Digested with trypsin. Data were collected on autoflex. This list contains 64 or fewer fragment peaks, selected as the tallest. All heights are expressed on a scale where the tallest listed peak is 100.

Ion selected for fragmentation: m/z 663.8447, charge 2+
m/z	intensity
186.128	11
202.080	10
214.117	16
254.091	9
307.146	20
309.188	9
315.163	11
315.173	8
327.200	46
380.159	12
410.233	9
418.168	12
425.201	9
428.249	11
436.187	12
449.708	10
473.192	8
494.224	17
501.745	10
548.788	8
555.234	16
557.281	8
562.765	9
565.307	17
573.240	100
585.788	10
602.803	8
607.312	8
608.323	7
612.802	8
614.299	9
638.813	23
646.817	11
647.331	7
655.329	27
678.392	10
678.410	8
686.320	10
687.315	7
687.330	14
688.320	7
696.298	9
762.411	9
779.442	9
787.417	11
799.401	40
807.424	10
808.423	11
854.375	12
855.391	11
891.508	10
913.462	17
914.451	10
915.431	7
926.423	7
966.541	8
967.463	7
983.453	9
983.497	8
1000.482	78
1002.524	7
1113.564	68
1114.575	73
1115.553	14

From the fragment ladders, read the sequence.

Precursor at m/z 663.8447 and 2+, hence neutral mass 1325.675 Da.

For the y series, read from the C-terminus and start from water plus a proton (19.018):
y2 307.146: +288.128 = a gap that may be C(+57.02) + K (this step gives no order)
y3 436.187: +129.041 = E
y4 573.240: +137.053 = H
y5 686.320: +113.080 = L/I
y6 799.401: +113.081 = L/I
y7 913.462: +114.061 = N
y8 1000.482: +87.020 = S
y9 1113.564: +113.082 = L/I
Interval from the last y ion to the full peptide (MH+): 213.12 = a gap that may be G + R, or N + V (this step gives no order)

Beginning at a proton (1.007), read the b ions from the N-terminus:
b2 214.117: +213.110 = a gap that may be G + R, or N + V (this step gives no order)
b3 327.200: +113.083 = L/I
b? 891.508: +564.308 = unidentified residues
Last b -> MH+ - H2O (whole peptide): 417.16 = unidentified residues

What the steps support is (213.110 Da)LSNLLHE(288.128 Da); they leave the rest open. Mass does not tell L from I, so L stands for either.

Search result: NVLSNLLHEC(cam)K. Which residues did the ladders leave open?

NV weighs 213.111, for the gap of 213.110.
C(cam)K weighs 288.126, for the gap of 288.128.
Its calculated mass is 1325.676 Da, and the precursor gives 1325.675.

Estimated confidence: 99%
Identified fragments:
mz,ion
202.080,int SN
214.117,b2
307.146,y2
309.188,b3-H2O
315.163,int LSN
327.200,b3
418.168,y3-H2O
428.249,int LSNL
436.187,y3
555.234,y4-H2O
557.281,y9 2+
573.240,y4
655.329,precursor-NH3 2+
686.320,y5
799.401,y6
891.508,b8
913.462,y7
983.453,y8-NH3
1000.482,y8
1002.524,b9-H2O
1113.564,y9
1114.575,y9 iso1